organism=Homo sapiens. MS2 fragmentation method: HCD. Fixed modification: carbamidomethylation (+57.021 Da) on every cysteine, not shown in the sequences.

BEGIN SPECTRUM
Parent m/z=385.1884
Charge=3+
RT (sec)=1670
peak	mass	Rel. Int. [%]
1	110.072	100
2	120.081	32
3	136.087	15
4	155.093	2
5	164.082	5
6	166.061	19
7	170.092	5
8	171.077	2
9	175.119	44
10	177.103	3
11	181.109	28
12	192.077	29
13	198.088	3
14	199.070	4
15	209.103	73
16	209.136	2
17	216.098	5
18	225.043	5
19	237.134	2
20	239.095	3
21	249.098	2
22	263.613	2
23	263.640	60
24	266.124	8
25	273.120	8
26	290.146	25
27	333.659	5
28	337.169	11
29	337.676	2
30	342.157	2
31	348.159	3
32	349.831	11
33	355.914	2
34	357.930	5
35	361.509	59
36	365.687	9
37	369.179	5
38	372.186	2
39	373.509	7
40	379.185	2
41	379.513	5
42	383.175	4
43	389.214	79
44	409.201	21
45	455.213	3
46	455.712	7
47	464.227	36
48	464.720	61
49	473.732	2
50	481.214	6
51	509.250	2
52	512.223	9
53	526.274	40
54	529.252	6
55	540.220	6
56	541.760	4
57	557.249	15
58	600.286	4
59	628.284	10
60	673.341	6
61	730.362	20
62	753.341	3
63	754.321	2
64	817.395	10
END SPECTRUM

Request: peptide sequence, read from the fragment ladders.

The precursor ion (m/z 385.1884, charge 3+) has a neutral mass of 1152.543 Da.

From the C-terminus, the y series, with water plus one proton (19.018) as its origin:
y1 175.119: +156.101 = R
y2 290.146: +115.027 = D
y3 389.214: +99.068 = V
y4 526.274: +137.060 = H
y5 673.341: +147.067 = F
y6 730.362: +57.021 = G
y7 817.395: +87.033 = S
How far from the last y ion to MH+? 336.16 = an unassigned stretch

b ions in order from the N-terminus, measured from a proton (1.007):
b2 209.103: +208.096 = possibly A + H
b(n) 481.214: +272.111 = an unassigned stretch
b(n) 628.284: +147.070 = F

Across the two ladders, b 209.103 to the complement of y 817.395: 128.06 = Q

Partial sequence: [208.096 Da]QSGFHVDR.

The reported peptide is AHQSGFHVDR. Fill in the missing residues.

208.096 Da is AH, whose residues add up to 208.096.
The whole peptide comes to 1152.542 Da, against 1152.543 measured.

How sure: 99%
Fragment matches:
175.119  y1+
290.146  y2+
389.214  y3+
526.274  y4+
263.640  y4++
673.341  y5+
730.362  y6+
365.687  y6++
817.395  y7+
409.201  y7++
541.760  y9++
361.509  y9+++
209.103  b2+
481.214  b5+
628.284  b6+
383.175  b7++
273.120  y2-NH3+
372.186  y3-NH3+
509.250  y4-NH3+
464.227  y8-H2O++
464.720  y8-NH3++
181.109  a2+
600.286  a6+
379.185  p-H2O+++
379.513  p-NH3+++
198.088  QS-H2O internal
216.098  QS internal
237.134  HV internal
266.124  HQ internal
342.157  GFH internal
110.072  H immonium
120.081  F immonium